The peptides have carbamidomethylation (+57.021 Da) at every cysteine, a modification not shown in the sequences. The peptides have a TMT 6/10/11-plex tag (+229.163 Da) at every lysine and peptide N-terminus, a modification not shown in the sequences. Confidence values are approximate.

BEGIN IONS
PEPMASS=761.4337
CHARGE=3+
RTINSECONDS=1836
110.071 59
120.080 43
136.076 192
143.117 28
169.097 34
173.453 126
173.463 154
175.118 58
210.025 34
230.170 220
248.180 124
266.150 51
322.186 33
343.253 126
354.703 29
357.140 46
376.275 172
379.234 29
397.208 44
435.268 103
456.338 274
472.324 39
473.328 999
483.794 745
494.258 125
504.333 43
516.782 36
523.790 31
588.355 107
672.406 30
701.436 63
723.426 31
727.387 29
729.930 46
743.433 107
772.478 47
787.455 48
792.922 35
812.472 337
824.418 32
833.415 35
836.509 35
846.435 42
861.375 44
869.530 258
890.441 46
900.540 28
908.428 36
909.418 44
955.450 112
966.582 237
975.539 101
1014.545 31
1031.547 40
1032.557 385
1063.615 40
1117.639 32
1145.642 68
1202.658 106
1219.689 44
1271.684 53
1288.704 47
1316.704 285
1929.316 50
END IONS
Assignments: y1 +K (376.275) | y2 +P (473.328) | y3 +D (588.355) | y4 +L (701.436) | y5 +A (772.478) | y6 +P (869.530) | y6(2+) (435.268) | y7 +P (966.582) | y7(2+) (483.794) | b1 +I (343.253) | b2 +L (456.338) | b6 (812.472) | b7 +Y (975.539) | b8 +G (1032.557) | b9 +L (1145.642) | b10 +G (1202.658) | b11 +N (1316.704) | b8-H2O (1014.545) | a9 (1117.639) | a11 (1288.704) | int PA (169.097) | int PPA (266.150) | int PGSD (357.140) | int PPAL (379.234) | int PALD (397.208) | int PPALD (494.258) | imm Y (136.076) | whole tag (230.170)
Proposed peptide: ILPGSDYGLGNPPALDPK (secure, 99%)
Modified residues: only the fixed ones; Theoretical neutral mass: 2281.2724 Da; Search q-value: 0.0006; Protein's organism: Homo sapiens

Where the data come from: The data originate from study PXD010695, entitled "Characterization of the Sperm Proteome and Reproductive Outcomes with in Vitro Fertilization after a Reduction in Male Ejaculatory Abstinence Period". The sample material stems from Homo sapiens. The sample: material: sperm from semen; clinical group: normal. Peptides were generated by digestion with trypsin. MS2 spectra: HCD, acquired on Orbitrap Fusion.